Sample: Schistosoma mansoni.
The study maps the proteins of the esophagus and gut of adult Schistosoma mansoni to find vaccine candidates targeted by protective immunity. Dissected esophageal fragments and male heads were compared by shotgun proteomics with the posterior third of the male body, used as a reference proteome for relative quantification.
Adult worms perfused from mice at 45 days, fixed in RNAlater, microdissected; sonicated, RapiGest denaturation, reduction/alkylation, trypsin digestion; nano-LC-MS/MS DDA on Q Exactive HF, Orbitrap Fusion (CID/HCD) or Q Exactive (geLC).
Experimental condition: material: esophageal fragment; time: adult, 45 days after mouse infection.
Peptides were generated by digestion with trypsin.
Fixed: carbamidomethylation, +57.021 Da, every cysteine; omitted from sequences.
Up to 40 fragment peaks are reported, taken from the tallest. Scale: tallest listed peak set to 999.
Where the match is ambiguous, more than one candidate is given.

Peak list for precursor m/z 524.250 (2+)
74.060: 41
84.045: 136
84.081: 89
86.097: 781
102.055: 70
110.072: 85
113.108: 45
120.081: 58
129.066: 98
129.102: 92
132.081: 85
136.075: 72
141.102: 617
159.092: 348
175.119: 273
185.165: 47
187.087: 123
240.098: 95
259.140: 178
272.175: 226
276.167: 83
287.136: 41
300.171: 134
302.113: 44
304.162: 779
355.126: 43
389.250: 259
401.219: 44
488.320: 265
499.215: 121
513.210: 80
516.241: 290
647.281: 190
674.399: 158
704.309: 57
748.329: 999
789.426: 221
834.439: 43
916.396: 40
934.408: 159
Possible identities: {"IWTMPDER": "99%"}
Theoretical neutral mass: 1046.4855 Da
Intensity explained: 61%
Bond coverage: 6 of 7
Fragment annotation:
* 74.060 = immonium T
* 84.045 = immonium E-18
* 86.097 = immonium L/I
* 102.055 = immonium E
* 159.092 = immonium W
* 175.119 = y1
* 272.175 = a2
* 287.136 = y2-17
* 300.171 = b2
* 304.162 = y2
* 401.219 = b3
* 499.215 = y4-17
* 516.241 = y4
* 647.281 = y5
* 748.329 = y6
* 916.396 = y7-18
* 934.408 = y7